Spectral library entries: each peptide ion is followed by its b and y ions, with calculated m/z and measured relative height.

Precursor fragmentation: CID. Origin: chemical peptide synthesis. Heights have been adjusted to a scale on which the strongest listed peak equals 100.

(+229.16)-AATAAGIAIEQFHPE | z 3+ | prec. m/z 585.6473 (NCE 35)
529.241, 100 y4
570.788, 85 y10^2
542.277, 46 y9^2
755.914, 40 b13^2
786.342, 31 y6
672.388, 25 b6
804.441, 21 b14^2
473.292, 18 b3
657.299, 17 y5
382.172, 16 y3
727.867, 16 y14^2
899.426, 16 y7
785.472, 15 b7
856.509, 13 b8
544.329, 12 b4
970.463, 12 y8
450.217, 10 y7^2
245.113, 8 y2
301.207, 5 b1
372.244, 4 b2
615.366, 4 b5
692.349, 4 y13^2
329.153, 3 y5^2
641.825, 3 y12^2
969.593, 3 b9
606.306, 2 y11^2

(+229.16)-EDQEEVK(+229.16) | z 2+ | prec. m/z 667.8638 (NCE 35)
474.240, 100 b2
861.488, 78 y5
475.344, 54 y2
860.383, 46 b5
604.387, 34 y3
376.276, 31 y1
959.452, 31 b6
976.515, 25 y6
731.341, 24 b4
359.213, 20 b1
602.298, 17 b3
733.429, 17 y4
488.761, 1 y6^2

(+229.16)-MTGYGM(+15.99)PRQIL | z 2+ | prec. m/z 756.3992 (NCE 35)
690.852, 100 b10^2
626.398, 50 y5
682.343, 50 b4
886.400, 50 b6
361.211, 25 b1
570.281, 25 b8^2
739.365, 25 b5
1151.588, 25 y10

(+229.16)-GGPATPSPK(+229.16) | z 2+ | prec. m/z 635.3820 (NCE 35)
613.351, 100 b5
657.413, 75 y4
473.328, 60 y2
797.435, 23 b7
512.303, 21 b4
758.461, 14 y5
344.213, 12 b2
926.551, 12 y7
376.276, 8 y1
287.192, 7 b1
560.361, 7 y3
983.572, 7 y8
492.290, 3 y8^2
829.498, 3 y6
441.266, 2 b3
894.488, 2 b8
463.779, 1 y7^2

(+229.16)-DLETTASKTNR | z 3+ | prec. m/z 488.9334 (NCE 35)
605.337, 100 y5
390.210, 99 y3
587.324, 86 b3
439.738, 72 y8^2
676.374, 51 y6
458.281, 48 b2
645.841, 48 b10^2
518.305, 40 y4
688.371, 35 b4
338.690, 34 y6^2
588.819, 31 b9^2
303.172, 28 y5^2
560.801, 28 y10^2
789.419, 27 b5
175.119, 26 y1
345.197, 26 b1
389.214, 23 y7^2
860.456, 19 b6
947.488, 17 b7
777.421, 13 y7
289.162, 9 y2
878.469, 5 y8
259.656, 3 y4^2
504.259, 3 y9^2
538.295, 3 b8^2
195.608, 1 y3^2

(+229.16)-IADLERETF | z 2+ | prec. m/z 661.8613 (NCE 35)
529.318, 100 b3
794.404, 69 y6
771.445, 20 b5
980.468, 18 y8
552.278, 15 y4
579.322, 14 b8^2
343.254, 11 b1
464.277, 11 b6^2
642.402, 9 b4
414.291, 6 b2
909.431, 6 y7
267.134, 2 y2
681.320, 2 y5

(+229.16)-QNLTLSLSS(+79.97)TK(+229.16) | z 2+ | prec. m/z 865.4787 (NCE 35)
844.438, 100 y5
376.276, 87 y1
477.323, 77 y2
799.488, 60 b5
731.354, 33 y4
686.403, 31 b4
999.604, 27 b7
1372.729, 27 y10
886.520, 23 b6
1354.682, 23 b10
931.470, 21 y6
1044.554, 15 y7
358.229, 13 b1
585.356, 13 b3
1086.636, 13 b8
1145.602, 13 y8
472.272, 12 b2
1258.686, 12 y9
644.322, 8 y3
573.304, 6 y8^2
629.846, 6 y9^2
422.723, 4 y5^2
1253.634, 4 b9

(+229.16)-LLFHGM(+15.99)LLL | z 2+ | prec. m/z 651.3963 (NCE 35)
529.307, 100 b7^2
585.849, 89 b8^2
472.765, 40 b6^2
740.466, 13 b4
399.247, 6 b5^2
603.407, 6 b3
456.338, 3 b2
797.487, 3 b5
370.736, 2 b4^2
562.327, 2 y5
699.386, 2 y6
944.523, 2 b6
343.254, 1 b1

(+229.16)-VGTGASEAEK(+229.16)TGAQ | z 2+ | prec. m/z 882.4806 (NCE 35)
809.446, 100 b13^2
694.893, 47 b10^2
773.927, 42 b12^2
745.417, 40 b11^2
733.441, 33 y5
831.441, 32 b7
1435.723, 32 y13
933.520, 29 y7
1031.521, 28 b9
1149.595, 22 y9
615.366, 17 b5
1277.653, 17 y11
329.239, 13 b1
902.478, 12 b8
544.329, 11 b4
1062.563, 11 y8
702.398, 10 b6
862.483, 10 y6
487.308, 9 b3
386.260, 7 b2
1220.632, 7 y10
1378.701, 6 y12
1388.779, 5 b10
376.183, 3 y4
718.365, 2 y13^2
1617.885, 1 b13